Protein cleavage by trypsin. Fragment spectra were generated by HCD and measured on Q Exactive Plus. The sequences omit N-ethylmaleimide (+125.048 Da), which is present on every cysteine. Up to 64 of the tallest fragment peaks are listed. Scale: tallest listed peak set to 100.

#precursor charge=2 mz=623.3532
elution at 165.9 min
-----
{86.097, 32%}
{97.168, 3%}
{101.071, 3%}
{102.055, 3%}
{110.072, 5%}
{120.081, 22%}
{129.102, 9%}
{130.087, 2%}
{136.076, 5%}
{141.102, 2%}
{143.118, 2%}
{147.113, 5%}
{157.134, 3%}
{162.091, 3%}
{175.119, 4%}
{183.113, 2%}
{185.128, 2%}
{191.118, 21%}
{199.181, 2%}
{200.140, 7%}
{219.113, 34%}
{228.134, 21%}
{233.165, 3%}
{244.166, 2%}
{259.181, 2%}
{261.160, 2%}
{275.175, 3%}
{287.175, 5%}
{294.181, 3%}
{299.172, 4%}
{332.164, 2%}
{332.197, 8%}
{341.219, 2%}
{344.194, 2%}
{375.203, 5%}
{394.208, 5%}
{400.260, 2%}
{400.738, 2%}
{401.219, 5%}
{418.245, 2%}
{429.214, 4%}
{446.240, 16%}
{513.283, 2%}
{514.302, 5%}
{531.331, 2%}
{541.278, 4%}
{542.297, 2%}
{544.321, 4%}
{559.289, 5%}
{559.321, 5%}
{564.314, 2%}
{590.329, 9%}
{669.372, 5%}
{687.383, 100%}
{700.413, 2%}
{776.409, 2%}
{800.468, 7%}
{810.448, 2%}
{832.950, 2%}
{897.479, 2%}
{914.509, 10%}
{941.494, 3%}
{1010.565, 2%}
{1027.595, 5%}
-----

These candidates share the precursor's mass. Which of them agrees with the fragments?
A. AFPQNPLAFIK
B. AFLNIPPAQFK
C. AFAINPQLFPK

Answer: B, AFLNIPPAQFK.

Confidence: 99%
Matched peaks:
147.113 → y1
294.181 → y2
590.329 → y5
687.383 → y6
344.194 → y6++
800.468 → y7
400.738 → y7++
914.509 → y8
1027.595 → y9
514.302 → y9++
219.113 → b2
332.197 → b3
446.240 → b4
559.321 → b5
129.102 → y1-H2O
130.087 → y1-NH3
897.479 → y8-NH3
1010.565 → y9-NH3
429.214 → b4-NH3
542.297 → b5-NH3
191.118 → a2
418.245 → a4
531.331 → a5
200.140 → internal LN-CO
228.134 → internal LN
233.165 → internal FL-CO
261.160 → internal FL
341.219 → internal LNI
375.203 → internal FLN
394.208 → internal PPAQ
541.278 → internal PPAQF
86.097 → immonium L/I
101.071 → immonium Q
120.081 → immonium F